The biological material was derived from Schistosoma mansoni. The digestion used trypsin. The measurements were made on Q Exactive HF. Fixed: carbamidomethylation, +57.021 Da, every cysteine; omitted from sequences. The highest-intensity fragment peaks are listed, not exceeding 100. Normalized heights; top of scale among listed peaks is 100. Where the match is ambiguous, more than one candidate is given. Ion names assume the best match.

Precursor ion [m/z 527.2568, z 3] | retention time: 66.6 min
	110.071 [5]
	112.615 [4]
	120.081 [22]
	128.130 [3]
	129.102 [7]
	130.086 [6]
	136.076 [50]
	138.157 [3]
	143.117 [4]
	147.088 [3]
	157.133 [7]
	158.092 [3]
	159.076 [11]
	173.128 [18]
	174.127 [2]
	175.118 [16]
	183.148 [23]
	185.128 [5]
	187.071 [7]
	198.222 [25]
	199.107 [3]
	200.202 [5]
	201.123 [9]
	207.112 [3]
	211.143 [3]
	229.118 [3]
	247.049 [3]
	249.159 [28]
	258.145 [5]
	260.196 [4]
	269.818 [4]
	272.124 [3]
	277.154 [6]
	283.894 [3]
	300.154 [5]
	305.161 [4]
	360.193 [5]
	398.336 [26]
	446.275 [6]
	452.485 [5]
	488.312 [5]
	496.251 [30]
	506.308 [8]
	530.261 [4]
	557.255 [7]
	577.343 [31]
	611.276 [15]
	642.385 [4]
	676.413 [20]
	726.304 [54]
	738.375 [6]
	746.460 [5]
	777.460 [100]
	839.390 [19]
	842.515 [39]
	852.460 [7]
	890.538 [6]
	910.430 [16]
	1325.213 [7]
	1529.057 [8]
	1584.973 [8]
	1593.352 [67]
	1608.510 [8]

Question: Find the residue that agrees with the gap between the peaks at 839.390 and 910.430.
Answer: The match is alanine (A): gap 71.040, residue mass 71.037.

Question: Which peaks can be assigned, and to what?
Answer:
y1: 175.118
y4: 496.251
y5: 611.276
y6: 726.304
y7: 839.390
y8: 910.430
b2: 187.071
b6: 557.255
y1-NH3: 158.092
y2-NH3: 305.161
a2: 159.076
a3: 258.145
int EAA: 272.124
int AVE: 300.154
imm. F: 120.081

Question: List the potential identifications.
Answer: DAVEAAIALDDSSFR 0.99
Likely co-fragmented peptide: YLTVAAIFR, 2+, precursor 527.31. Ions: b2 277.154, y4 506.308, y5 577.343, y6 676.413, y7 777.460, y8 890.538